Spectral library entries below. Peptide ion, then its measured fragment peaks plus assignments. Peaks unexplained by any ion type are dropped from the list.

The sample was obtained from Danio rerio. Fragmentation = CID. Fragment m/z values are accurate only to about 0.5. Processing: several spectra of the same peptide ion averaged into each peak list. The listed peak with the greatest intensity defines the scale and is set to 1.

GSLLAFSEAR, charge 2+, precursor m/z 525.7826
609.40=1.00 y5|680.40=0.83 y6|462.20=0.47 y4|516.80=0.43 p-H2O++|442.40=0.41 b5|
610.40=0.38 y5 13C|375.20=0.31 y3|589.40=0.30 b6|571.40=0.26 b6-H2O|424.40=0.24 b5-H2O|
676.40=0.22 b7|371.40=0.21 b4|246.20=0.19 y2|343.20=0.15 a4|793.40=0.14 y7|
443.40=0.13 b5 13C|453.80=0.12 y8++|463.40=0.11 y4 13C|805.40=0.11 b8|677.40=0.10 b7 13C|
572.40=0.09 b6-H2O 13C|590.40=0.09 b6 13C
Match confidence: firm

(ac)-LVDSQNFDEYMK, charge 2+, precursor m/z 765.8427
1276.60=1.00 y10|1277.60=0.71 y10 13C|946.40=0.67 y7|756.80=0.67 p-H2O++|685.40=0.40 y5|
441.20=0.35 y3|947.40=0.34 y7 13C|832.40=0.30 y6|1161.60=0.25 y9|846.40=0.22 b7|
1259.60=0.21 y10-NH3|1162.60=0.20 y9 13C|570.20=0.17 y4|688.40=0.17 y11++|828.40=0.16 b7-H2O|
1258.60=0.16 y10-H2O|961.40=0.15 b8|686.40=0.15 y5 13C|1260.40=0.14 y10-NH3 13C|1074.40=0.14 y8|
585.20=0.14 b5|1384.60=0.14 b11|833.40=0.14 y6 13C|227.00=0.13 a2|370.20=0.13 b3|
255.00=0.13 b2
Match confidence: firm

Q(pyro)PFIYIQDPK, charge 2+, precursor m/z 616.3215
763.40=1.00 y6|600.40=0.86 y5|632.40=0.61 b5|487.40=0.51 y4|469.20=0.50 b4|
764.40=0.46 y6 13C|745.40=0.38 b6|512.40=0.32 y8++|359.20=0.25 y3|601.40=0.23 y5 13C|
607.40=0.20 p-H2O++|244.20=0.19 y2|470.20=0.18 b4 13C|876.40=0.16 y7|488.20=0.13 y4 13C
Match confidence: firm